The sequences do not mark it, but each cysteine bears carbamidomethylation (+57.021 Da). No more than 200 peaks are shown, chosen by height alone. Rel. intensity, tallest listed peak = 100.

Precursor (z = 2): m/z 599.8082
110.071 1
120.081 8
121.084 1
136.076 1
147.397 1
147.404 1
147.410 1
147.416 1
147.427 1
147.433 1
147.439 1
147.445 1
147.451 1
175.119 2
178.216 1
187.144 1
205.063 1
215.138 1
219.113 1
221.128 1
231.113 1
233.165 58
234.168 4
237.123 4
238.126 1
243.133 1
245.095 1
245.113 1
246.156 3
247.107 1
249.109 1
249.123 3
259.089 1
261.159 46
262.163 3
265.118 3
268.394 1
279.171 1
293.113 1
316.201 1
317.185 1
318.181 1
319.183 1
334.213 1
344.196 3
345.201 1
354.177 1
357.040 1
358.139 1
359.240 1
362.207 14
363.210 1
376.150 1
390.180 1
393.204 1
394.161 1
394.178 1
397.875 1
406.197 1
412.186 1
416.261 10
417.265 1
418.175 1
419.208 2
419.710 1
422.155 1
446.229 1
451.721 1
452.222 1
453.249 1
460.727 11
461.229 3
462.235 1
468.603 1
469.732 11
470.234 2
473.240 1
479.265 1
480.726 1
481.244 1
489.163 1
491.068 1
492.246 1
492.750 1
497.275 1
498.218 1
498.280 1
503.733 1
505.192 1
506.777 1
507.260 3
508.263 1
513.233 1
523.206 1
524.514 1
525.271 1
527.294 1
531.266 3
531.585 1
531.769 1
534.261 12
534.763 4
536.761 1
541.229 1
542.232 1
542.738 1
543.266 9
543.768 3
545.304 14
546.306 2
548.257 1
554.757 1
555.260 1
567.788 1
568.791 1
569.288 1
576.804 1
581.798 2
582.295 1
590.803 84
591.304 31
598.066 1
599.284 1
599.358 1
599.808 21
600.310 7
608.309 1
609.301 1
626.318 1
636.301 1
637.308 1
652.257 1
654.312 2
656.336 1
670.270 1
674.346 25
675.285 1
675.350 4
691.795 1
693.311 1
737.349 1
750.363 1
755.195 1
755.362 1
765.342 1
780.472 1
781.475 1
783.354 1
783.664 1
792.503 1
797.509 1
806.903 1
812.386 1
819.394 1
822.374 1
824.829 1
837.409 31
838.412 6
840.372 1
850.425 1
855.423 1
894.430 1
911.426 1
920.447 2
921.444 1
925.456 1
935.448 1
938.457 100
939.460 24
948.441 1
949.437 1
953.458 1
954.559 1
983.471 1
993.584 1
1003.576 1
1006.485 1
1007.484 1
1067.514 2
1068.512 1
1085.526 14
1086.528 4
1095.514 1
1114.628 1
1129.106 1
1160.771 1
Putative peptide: IFTYEEGLAR
Confidence: 99%
Formula: C55H83N13O17 | Monoisotopic mass: 1197.6030 Da | Precursor error: -1.0 ppm | Explained intensity: 95% | Backbone bonds with an ion: 9 of 9 | Observed mass: 1197.602 Da | Order not fixed by the main ion series: none
Marked peaks: y1 175.119 | y2 246.156 | y3 359.240 | y4 416.261 | y5 545.304 | y6 674.346 | y7 837.409 | y7++ 419.208 | y8 938.457 | y8++ 469.732 | y9 1085.526 | y9++ 543.266 | b2 261.159 | b3 362.207 | b4 525.271 | b5 654.312 | b6 783.354 | b7 840.372 | b8 953.458 | y5-H2O 527.294 | y6-H2O 656.336 | y7-H2O 819.394 | y8-H2O 920.447 | y8-H2O++ 460.727 | y9-H2O 1067.514 | y9-H2O++ 534.261 | b3-H2O 344.196 | b4-H2O 507.260 | b5-H2O 636.301 | b6-H2O 765.342 | b7-H2O 822.374 | b8-H2O 935.448 | b9-H2O 1006.485 | a2 233.165 | a3 334.213 | a4 497.275 | a5 626.318 | a6 755.362 | a7 812.386 | precursor-H2O++ 590.803 | precursor++ 599.808 | FT-CO internal 221.128 | FT-H2O internal 231.113 | TY-CO internal 237.123 | TY-H2O internal 247.107 | FT internal 249.123 | TY internal 265.118 | YE internal 293.113 | TYE-H2O internal 376.150 | TYE internal 394.161 | FTY-H2O internal 394.178 | FTY internal 412.186 | YEE internal 422.155 | TYEE internal 523.206 | FTYE internal 541.229 | imm. F 120.081 | imm. Y 136.076 | imm. F isotope 121.084 | a2 isotope 234.168 | TY-CO internal isotope 238.126 | b2 isotope 262.163 | b3-H2O isotope 345.201 | b3 isotope 363.210 | y4 isotope 417.265 | y7++ isotope 419.710 | y8-H2O++ isotope 461.229 | y8++ isotope 470.234 | a4 isotope 498.280 | b4-H2O isotope 508.263 | y9-H2O++ isotope 534.763 | FTYE internal isotope 542.232 | y9++ isotope 543.768 | y5 isotope 546.306 | precursor-H2O++ isotope 591.304 | precursor++ isotope 600.310 | b5-H2O isotope 637.308 | y6 isotope 675.350 | y7 isotope 838.412 | y8-H2O isotope 921.444 | y8 isotope 939.460 | b9-H2O isotope 1007.484 | y9-H2O isotope 1068.512 | y9 isotope 1086.528

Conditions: Experimental condition: run type: standard. MS2 fragmentation method: HCD. Origin: chemical peptide synthesis.